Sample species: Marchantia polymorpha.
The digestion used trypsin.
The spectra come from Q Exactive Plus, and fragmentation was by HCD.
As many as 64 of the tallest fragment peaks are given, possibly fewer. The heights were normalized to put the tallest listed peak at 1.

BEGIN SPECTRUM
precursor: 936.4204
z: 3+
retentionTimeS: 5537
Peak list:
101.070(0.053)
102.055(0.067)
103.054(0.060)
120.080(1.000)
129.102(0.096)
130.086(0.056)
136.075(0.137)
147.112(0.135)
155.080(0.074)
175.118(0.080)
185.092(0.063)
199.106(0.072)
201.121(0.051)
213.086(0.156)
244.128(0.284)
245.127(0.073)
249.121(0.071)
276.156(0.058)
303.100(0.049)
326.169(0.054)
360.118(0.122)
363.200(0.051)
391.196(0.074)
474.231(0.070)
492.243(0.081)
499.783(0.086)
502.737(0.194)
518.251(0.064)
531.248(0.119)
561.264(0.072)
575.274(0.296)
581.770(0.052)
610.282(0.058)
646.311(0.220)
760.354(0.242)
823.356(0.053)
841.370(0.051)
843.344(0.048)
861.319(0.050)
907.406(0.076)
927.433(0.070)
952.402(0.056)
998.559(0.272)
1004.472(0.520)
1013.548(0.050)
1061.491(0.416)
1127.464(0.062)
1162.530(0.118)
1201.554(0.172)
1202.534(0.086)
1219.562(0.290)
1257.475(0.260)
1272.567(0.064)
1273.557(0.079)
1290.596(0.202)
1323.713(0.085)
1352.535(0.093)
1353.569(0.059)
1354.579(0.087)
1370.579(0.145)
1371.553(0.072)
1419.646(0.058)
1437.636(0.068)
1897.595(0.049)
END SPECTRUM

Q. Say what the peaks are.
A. 101.07 immonium Q; 102.06 immonium E; 120.08 immonium F; 129.10 y1-H2O; 130.09 y1-NH3; 147.11 y1; 155.08 int(GP); 244.13 b3; 245.13 int(PF); 249.12 int(FT); 276.16 y2; 363.20 a4; 391.20 b4; 474.23 b5-H2O; 492.24 b5; 502.74 y9^2+; 518.25 y4; 531.25 y10^2+; 561.26 b6-H2O; 575.27 y5; 581.77 y11^2+; 610.28 y12^2+; 646.31 y6; 760.35 y7; 823.36 b8-H2O; 841.37 b8; 907.41 y8; 952.40 b9-H2O; 1004.47 y9; 1061.49 y10; 1162.53 y11; 1201.55 y12-H2O; 1202.53 y12-NH3; 1219.56 y12; 1257.48 b12; 1272.57 y13-H2O; 1273.56 y13-NH3; 1290.60 y13; 1352.54 b13-H2O; 1370.58 b13; 1419.65 y14-H2O

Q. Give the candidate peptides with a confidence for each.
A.
* SGVFTSFDEGDDLFAGTGPFNAGNQEK, confident, 99%

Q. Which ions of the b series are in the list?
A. b3, b4, b5, b8, b12 and b13.

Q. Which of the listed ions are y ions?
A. y1, y2, y4, y5, y6, y7, y8, y9, y10, y11, y12 and y13.

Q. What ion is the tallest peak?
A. m/z 120.080 is identified as immonium F, representing the immonium ion of phenylalanine.